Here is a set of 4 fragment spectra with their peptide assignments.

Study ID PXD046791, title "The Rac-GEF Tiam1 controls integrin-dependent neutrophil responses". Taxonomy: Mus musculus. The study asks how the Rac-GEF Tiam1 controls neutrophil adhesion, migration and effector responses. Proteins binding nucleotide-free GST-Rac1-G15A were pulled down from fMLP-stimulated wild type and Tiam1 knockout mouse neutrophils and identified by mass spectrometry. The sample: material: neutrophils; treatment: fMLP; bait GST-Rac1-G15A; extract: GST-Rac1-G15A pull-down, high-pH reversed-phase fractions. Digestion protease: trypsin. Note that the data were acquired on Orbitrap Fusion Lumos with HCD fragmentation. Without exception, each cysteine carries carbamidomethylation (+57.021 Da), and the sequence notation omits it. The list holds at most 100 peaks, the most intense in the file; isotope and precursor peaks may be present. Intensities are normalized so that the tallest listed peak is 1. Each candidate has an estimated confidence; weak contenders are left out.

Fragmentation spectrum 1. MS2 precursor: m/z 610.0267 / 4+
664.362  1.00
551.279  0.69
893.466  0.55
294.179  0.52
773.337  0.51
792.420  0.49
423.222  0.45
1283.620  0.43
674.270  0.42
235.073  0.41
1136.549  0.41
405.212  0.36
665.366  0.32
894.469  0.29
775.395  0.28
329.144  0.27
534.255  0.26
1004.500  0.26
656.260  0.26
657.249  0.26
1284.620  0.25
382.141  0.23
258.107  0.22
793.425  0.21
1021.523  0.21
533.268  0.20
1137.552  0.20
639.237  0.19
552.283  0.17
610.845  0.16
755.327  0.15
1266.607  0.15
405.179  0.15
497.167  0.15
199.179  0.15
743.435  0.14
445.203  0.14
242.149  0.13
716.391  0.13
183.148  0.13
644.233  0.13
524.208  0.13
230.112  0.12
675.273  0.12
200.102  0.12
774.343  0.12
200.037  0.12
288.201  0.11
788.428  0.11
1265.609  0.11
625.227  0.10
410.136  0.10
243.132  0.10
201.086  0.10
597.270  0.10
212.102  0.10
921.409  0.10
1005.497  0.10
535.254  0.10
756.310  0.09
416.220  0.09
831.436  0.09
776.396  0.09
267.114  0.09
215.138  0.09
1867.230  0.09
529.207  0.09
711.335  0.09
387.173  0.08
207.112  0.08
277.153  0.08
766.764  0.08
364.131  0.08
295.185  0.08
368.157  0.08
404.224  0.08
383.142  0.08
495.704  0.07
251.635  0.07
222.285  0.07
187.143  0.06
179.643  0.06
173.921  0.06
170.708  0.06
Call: AGAEGSSNVFSM[Oxidation]FDQTQIQEFK (prob. 99%)
Ions assigned: 200.102 b3, 201.086 internal-AE, 212.102 internal-QT-H2O, 230.112 internal-QT, 235.073 internal-SM[Oxidation], 242.149 internal-QI, 258.107 internal-QE, 277.153 y2-NH3, 294.179 y2, 295.185 y2 M+1, 329.144 b4, 364.131 internal-FSM[Oxidation]-H2O, 368.157 b5-H2O, 382.141 internal-FSM[Oxidation], 383.142 internal-FSM[Oxidation] M+1, 405.212 y3-H2O, 410.136 internal-M[Oxidation]FD, 423.222 y3, 497.167 internal-SM[Oxidation]FD, 529.207 internal-FSM[Oxidation]F, 533.268 y4-H2O, 534.255 y4-NH3, 535.254 y4-NH3 M+1, 551.279 y4, 552.283 y4 M+1, 656.260 b8-H2O, 657.249 b8-NH3, 664.362 y5, 665.366 y5 M+1, 674.270 b8, 675.273 b8 M+1, 755.327 b9-H2O, 756.310 b9-NH3, 773.337 b9, 774.343 b9 M+1, 775.395 y6-NH3, 776.396 y6-NH3 M+1, 792.420 y6, 793.425 y6 M+1, 893.466 y7, 894.469 y7 M+1, 1004.500 y8-NH3, 1005.497 y8-NH3 M+1, 1021.523 y8, 1136.549 y9, 1137.552 y9 M+1, 1265.609 y10-H2O, 1266.607 y10-H2O M+1, 1283.620 y10, 1284.620 y10 M+1

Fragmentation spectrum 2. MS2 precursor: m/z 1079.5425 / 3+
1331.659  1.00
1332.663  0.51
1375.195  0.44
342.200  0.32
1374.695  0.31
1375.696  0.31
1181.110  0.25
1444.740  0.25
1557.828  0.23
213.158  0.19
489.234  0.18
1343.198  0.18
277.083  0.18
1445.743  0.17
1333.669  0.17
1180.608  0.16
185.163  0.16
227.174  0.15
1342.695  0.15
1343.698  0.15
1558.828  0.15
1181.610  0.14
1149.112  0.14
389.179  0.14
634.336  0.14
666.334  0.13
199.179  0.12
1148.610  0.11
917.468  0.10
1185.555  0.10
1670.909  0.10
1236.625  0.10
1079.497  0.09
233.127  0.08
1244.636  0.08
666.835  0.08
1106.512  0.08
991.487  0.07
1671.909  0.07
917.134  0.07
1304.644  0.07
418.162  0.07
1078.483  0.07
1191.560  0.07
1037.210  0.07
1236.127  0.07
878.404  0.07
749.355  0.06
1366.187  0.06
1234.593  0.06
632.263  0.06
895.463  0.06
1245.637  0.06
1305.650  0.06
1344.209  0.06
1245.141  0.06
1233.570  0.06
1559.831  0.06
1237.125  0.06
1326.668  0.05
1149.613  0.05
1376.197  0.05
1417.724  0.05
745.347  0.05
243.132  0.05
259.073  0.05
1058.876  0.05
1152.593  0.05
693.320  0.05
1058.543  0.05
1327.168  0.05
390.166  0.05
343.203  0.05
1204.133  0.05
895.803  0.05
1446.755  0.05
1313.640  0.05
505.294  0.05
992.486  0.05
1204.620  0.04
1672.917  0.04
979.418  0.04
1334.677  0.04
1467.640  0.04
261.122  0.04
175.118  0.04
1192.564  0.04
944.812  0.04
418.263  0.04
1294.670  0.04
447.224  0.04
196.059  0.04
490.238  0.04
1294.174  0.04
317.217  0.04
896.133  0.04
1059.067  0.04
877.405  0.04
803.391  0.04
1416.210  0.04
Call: VLEM[Oxidation]PYQGGELSM[Oxidation]VILLPKDIEDESTGLK (prob. 99%)
Ions assigned: 185.163 a2, 199.179 internal-IL-CO, 213.158 b2, 227.174 internal-IL, 233.127 internal-PY-CO, 243.132 internal-LE, 259.073 internal-EM[Oxidation]-H2O, 261.122 internal-PY, 277.083 internal-EM[Oxidation], 317.217 y3, 342.200 b3, 343.203 b3 M+1, 389.179 internal-PYQ, 390.166 internal-LEM[Oxidation], 418.263 y4, 447.224 internal-LSM[Oxidation]V, 489.234 b4, 490.238 b4 M+1, 505.294 y5, 632.263 internal-PYQGGE, 634.336 y6, 666.334 y12²⁺, 666.835 y12²⁺ M+1, 749.355 b6, 877.405 b7, 878.404 y8, 991.487 y9, 992.486 y9 M+1, 1059.067 y19²⁺, 1106.512 y10, 1148.610 y22-CH4SO²⁺, 1149.112 y22-CH4SO²⁺ M+1, 1149.613 y22-CH4SO²⁺ M+2, 1180.608 y22²⁺, 1181.110 y22²⁺ M+1, 1181.610 y22²⁺ M+2, 1233.570 b11, 1236.127 b22-NH3²⁺, 1236.625 b22-NH3²⁺ M+1, 1237.125 b22-NH3²⁺ M+2, 1244.636 b22²⁺, 1245.141 b22²⁺ M+1, 1245.637 b22²⁺ M+2, 1313.640 y12-H2O, 1331.659 y12, 1332.663 y12 M+1, 1333.669 y12 M+2, 1334.677 y12 M+3, 1342.695 y25-CH4SO²⁺, 1343.198 y25-CH4SO²⁺ M+1, 1343.698 y25-CH4SO²⁺ M+2, 1344.209 y25-CH4SO²⁺ M+3, 1366.187 y25-NH3²⁺, 1374.695 y25²⁺, 1375.195 y25²⁺ M+1, 1375.696 y25²⁺ M+2, 1376.197 y25²⁺ M+3, 1444.740 y13, 1445.743 y13 M+1, 1446.755 y13 M+2, 1467.640 b13, 1557.828 y14, 1558.828 y14 M+1, 1559.831 y14 M+2, 1670.909 y15, 1671.909 y15 M+1, 1672.917 y15 M+2

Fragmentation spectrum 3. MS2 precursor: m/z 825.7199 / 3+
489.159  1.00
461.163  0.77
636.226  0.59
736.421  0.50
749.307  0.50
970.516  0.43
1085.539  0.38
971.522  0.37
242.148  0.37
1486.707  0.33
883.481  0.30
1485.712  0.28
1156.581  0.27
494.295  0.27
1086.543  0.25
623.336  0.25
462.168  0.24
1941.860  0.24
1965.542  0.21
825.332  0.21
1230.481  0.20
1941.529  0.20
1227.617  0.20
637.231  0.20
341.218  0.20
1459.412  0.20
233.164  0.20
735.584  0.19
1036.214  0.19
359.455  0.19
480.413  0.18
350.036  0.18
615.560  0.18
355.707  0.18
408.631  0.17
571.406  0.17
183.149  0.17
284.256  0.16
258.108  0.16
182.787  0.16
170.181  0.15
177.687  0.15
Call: [Gln->pyro-Glu]-QDDFFILQEEAADSFLESIFK (prob. 99%)
Ions assigned: 242.148 internal-LQ, 258.108 internal-QE, 461.163 a4, 462.168 a4 M+1, 489.159 b4, 494.295 y4, 623.336 y5, 636.226 b5, 637.231 b5 M+1, 736.421 y6, 749.307 b6, 883.481 y7, 970.516 y8, 971.522 y8 M+1, 1085.539 y9, 1086.543 y9 M+1, 1156.581 y10, 1227.617 y11, 1485.712 y13, 1486.707 y13 M+1

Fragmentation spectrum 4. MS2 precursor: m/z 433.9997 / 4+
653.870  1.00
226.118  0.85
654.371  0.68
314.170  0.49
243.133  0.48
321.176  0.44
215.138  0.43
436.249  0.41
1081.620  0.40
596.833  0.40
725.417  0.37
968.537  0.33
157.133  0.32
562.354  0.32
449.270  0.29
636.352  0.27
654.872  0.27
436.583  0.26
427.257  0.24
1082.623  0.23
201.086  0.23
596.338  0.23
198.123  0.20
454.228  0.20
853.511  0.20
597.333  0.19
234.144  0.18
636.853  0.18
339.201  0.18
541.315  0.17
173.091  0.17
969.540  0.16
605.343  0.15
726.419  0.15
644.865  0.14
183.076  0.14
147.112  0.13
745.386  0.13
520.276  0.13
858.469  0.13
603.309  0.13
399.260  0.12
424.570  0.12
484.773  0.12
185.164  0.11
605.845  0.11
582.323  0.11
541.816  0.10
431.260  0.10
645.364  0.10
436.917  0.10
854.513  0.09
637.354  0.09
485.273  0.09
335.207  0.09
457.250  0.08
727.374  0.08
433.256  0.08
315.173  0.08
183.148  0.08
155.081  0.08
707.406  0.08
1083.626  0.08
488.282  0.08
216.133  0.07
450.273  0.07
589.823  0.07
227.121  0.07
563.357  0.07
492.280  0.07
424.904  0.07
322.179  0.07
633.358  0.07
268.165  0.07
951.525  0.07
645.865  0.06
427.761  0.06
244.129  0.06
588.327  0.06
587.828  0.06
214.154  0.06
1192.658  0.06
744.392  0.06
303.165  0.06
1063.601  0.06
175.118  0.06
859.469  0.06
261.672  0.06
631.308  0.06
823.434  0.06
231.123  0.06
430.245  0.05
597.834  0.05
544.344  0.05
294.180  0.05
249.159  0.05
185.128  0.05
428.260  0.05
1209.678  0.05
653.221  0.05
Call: IEAIPQIDKYLKSSK (prob. 99%)
Ions assigned: 147.112 y1, 157.133 internal-AI-CO, 173.091 internal-EA-CO, 183.076 internal-EA-H2O, 185.128 internal-AI, 198.123 internal-PQ-CO, 201.086 internal-EA, 215.138 a2, 216.133 y2-H2O, 226.118 internal-PQ, 227.121 internal-PQ M+1, 234.144 y2, 243.133 b2, 244.129 internal-DK, 303.165 y3-H2O, 314.170 b3, 315.173 b3 M+1, 321.176 y3, 322.179 y3 M+1, 339.201 internal-IPQ, 399.260 a4, 427.257 b4, 428.260 b4 M+1, 431.260 y4-H2O, 436.249 y11³⁺, 436.583 y11³⁺ M+1, 436.917 y11³⁺ M+2, 449.270 y4, 450.273 y4 M+1, 454.228 internal-PQID, 484.773 y8²⁺, 485.273 internal-QIDK, 492.280 internal-YLKS, 520.276 internal-IDKY, 541.315 y9²⁺, 541.816 y9²⁺ M+1, 544.344 y5-H2O, 562.354 y5, 563.357 y5 M+1, 582.323 internal-PQIDK, 596.338 y10-H2O²⁺, 596.833 y10-NH3²⁺, 597.333 y10-NH3²⁺ M+1, 597.834 y10-NH3²⁺ M+2, 605.343 y10²⁺, 605.845 y10²⁺ M+1, 644.865 y11-H2O²⁺, 645.364 y11-H2O²⁺ M+1, 645.865 y11-H2O²⁺ M+2, 653.870 y11²⁺, 654.371 y11²⁺ M+1, 654.872 y11²⁺ M+2, 707.406 y6-H2O, 725.417 y6, 726.419 y6 M+1, 745.386 internal-PQIDKY, 853.511 y7, 854.513 y7 M+1, 968.537 y8, 969.540 y8 M+1, 1063.601 y9-H2O, 1081.620 y9, 1082.623 y9 M+1, 1083.626 y9 M+2, 1192.658 y10-NH3, 1209.678 y10